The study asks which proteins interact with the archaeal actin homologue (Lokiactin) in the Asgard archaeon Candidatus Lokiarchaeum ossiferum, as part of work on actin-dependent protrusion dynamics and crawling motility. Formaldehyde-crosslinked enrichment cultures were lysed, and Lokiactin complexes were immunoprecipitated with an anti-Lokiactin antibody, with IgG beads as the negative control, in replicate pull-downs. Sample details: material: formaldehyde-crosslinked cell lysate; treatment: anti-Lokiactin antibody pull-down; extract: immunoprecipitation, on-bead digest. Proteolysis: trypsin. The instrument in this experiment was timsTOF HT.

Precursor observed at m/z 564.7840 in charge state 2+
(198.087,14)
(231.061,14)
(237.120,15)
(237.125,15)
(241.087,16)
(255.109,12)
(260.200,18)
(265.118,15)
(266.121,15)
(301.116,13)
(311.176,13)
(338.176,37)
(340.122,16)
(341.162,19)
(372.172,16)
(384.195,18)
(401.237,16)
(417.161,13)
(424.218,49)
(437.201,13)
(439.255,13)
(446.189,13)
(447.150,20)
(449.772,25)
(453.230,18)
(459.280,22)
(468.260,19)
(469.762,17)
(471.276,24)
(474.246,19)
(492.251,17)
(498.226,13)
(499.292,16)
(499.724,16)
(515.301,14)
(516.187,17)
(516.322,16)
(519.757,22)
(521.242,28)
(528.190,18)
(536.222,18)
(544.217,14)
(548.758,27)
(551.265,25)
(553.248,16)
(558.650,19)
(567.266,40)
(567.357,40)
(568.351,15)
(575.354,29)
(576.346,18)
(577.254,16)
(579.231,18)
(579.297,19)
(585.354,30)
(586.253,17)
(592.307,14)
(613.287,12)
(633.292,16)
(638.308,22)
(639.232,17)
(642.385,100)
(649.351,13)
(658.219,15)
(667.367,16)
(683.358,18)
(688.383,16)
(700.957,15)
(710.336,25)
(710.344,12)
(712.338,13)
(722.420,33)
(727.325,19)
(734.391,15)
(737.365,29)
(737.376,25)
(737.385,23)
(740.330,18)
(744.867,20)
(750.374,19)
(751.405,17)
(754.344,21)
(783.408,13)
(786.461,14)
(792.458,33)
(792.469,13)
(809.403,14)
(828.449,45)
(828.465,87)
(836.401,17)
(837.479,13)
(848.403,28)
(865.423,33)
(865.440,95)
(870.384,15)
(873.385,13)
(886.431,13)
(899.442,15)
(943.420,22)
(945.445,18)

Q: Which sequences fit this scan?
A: DGQWGPVEIK (prob. 0.98)

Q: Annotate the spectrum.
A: 260.200 [y(2)], 642.385 [y(6)], 828.465 [y(7)], 301.116 [b(3)], 544.217 [b(5)], 740.330 [b(7)], 567.357 [y(5)-18], 469.762 [y(8)-18(2+)]

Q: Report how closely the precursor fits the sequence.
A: The expected m/z is 564.7878, making the error -6.8 ppm.

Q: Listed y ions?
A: y2, y6 and y7.

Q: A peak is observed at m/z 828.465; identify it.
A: m/z 828.465 is assigned as y(7), that is, the last 7 residues (WGPVEIK), charge 1+.